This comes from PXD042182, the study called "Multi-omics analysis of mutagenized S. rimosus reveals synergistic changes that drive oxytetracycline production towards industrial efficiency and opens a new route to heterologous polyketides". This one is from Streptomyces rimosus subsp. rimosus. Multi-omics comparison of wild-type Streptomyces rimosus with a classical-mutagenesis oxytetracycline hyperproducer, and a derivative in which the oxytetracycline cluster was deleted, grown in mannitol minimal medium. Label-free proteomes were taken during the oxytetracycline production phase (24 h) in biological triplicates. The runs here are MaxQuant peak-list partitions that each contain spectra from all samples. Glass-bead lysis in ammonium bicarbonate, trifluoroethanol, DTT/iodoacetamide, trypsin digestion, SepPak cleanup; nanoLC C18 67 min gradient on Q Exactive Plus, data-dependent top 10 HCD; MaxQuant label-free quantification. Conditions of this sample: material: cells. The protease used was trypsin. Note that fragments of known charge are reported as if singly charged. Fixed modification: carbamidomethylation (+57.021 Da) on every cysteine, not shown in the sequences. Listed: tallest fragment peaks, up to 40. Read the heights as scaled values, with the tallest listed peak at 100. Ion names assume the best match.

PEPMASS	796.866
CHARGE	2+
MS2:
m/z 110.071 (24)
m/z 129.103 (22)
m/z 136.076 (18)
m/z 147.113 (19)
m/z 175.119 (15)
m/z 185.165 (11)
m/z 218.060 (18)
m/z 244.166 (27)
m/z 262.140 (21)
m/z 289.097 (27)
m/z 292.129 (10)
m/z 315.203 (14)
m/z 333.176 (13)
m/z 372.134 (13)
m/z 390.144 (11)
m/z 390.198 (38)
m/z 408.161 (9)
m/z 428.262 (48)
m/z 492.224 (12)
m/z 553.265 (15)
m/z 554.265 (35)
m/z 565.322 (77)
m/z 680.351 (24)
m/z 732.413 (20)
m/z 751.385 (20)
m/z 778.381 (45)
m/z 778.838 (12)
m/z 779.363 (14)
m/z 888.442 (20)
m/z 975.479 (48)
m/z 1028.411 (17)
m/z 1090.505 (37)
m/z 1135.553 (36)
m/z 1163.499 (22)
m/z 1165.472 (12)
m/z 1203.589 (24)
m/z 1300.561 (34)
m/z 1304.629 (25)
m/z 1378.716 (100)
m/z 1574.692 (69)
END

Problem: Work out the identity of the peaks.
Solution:
y1: 175.119
y4: 428.262
y5: 565.322
y6: 680.351
y7: 751.385
y8: 888.442
y9: 975.479
y10: 1090.505
y11: 1203.589
y12: 1304.629
b2: 218.060
b3: 289.097
b4: 390.144
b10: 1028.411
b11: 1165.472
b4-H2O: 372.134
imm(H): 110.071

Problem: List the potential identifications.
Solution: CGATLDSHADHPGVR (0.99)

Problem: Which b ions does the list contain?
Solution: b2, b3, b4, b10 and b11.

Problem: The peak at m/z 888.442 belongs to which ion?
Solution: m/z: 888.442 | Ion: y8 | Description: the last 8 residues (HADHPGVR), charge 1+

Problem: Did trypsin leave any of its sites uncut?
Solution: Count: 0.

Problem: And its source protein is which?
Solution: Peptidase M16 inactive domain protein (SRIMR7_10005, A0ABY3YWU7), residues 97 to 111.